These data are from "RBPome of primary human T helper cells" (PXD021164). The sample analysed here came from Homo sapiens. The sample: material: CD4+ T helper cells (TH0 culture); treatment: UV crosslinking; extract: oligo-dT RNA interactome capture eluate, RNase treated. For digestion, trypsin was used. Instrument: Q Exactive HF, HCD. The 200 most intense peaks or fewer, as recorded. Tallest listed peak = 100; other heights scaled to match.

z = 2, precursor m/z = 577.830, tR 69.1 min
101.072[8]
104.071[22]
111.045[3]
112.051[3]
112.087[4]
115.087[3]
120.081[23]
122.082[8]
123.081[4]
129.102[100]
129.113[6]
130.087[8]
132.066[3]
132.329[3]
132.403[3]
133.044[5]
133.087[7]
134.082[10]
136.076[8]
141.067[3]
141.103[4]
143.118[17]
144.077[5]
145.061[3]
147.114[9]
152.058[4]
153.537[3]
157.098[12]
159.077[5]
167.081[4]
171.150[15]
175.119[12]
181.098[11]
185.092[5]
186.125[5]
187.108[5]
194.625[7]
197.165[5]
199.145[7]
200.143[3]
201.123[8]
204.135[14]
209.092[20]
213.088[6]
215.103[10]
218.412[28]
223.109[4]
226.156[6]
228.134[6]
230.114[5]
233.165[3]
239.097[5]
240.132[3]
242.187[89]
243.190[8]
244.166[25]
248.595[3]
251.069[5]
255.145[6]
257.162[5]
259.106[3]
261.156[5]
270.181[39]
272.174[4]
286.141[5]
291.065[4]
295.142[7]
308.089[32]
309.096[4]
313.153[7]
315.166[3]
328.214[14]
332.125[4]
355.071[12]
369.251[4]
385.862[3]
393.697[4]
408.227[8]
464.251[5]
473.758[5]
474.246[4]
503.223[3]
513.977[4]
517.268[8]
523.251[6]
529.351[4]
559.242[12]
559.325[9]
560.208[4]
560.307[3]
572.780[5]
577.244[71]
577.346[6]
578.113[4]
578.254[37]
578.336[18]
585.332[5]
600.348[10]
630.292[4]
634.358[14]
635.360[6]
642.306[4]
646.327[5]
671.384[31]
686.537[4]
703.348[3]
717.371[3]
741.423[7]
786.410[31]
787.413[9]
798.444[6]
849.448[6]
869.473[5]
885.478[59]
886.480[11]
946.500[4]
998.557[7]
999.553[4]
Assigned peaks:
175.119 → y1
272.174 → y2
600.348 → y6
671.384 → y7
786.410 → y8
885.478 → y9
998.557 → y10
157.098 → b1
270.181 → b2
369.251 → b3
255.145 → y2-17
129.102 → a1
242.187 → a2
286.141 → int. VDA
112.087 → R-17 immonium
129.113 → R immonium
243.190 → a2 M+1
787.413 → y8 M+1
886.480 → y9 M+1
999.553 → y10 M+1
Rank 1: [Carbamidomethyl]-VLVDAGSALPR, medium
Measured neutral mass: 1153.645 Da